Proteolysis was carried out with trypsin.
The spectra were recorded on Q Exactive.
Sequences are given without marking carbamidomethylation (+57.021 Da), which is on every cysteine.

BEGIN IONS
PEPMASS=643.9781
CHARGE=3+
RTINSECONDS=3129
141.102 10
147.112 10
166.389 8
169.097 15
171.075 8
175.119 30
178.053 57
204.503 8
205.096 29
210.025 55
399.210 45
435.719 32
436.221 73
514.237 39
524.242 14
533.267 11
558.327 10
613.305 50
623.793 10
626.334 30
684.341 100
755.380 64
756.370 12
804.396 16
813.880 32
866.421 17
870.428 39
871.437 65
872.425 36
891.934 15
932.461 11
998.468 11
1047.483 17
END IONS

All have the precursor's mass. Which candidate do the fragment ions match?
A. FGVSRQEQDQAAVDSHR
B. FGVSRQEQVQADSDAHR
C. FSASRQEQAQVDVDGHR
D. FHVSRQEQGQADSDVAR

Option A, FGVSRQEQDQAAVDSHR.

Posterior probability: 99%
Interpreted peaks: y(1) at 175.119; y(3) at 399.210; y(4) at 514.237; y(5) at 613.305; y(6) at 684.341; y(7) at 755.380; y(9) at 998.468; y(14)++ at 813.880; y(16)++ at 891.934; b(2) at 205.096; b(7) at 804.396; b(8) at 932.461; b(9) at 1047.483; b(9)++ at 524.242; b(11)++ at 623.793; y(8)-NH3 at 866.421